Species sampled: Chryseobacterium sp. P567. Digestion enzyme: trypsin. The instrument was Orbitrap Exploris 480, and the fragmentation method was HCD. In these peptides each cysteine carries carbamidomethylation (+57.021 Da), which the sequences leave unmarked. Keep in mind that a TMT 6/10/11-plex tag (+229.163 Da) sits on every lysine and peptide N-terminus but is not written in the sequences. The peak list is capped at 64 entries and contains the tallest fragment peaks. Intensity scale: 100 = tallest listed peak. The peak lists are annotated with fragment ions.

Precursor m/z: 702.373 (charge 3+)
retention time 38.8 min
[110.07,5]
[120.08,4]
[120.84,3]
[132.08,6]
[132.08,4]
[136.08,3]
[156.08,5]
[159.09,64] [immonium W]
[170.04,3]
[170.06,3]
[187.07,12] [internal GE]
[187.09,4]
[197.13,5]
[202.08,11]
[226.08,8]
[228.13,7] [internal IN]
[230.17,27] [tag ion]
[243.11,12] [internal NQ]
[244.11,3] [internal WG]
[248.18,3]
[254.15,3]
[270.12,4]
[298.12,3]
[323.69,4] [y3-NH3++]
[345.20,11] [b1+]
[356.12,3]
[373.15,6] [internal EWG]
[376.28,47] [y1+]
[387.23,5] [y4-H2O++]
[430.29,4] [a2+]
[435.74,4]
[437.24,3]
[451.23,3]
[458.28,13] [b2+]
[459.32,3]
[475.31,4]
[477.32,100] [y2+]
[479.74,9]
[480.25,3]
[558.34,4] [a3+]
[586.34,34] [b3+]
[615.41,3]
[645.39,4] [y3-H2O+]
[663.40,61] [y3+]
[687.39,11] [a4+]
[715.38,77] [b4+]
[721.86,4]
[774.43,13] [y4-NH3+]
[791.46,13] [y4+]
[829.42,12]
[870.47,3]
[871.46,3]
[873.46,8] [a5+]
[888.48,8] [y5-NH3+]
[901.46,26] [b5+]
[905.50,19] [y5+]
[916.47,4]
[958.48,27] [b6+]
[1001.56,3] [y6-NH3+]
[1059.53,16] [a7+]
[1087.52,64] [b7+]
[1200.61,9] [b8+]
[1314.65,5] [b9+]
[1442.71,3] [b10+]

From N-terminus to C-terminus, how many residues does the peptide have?
A total of 13 residues.

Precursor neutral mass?
The m/z less the proton mass (1.00728), all multiplied by 3, is 2104.097 Da.

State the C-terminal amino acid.
Lysine, written K.

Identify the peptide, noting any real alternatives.
DLQEWGEINQWTK
Certainty: almost certain, 99%

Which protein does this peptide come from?
YchJ family protein (EU348_13945, A0A411DPC8, Chryseobacterium indologenes), residues 63 to 75.

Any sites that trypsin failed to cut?
It has none.

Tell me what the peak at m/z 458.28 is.
m/z 458.28, ion b2+, the first 2 residues (DL), charge 1+.

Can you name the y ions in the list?
y1, y2, y3, y4 and y5.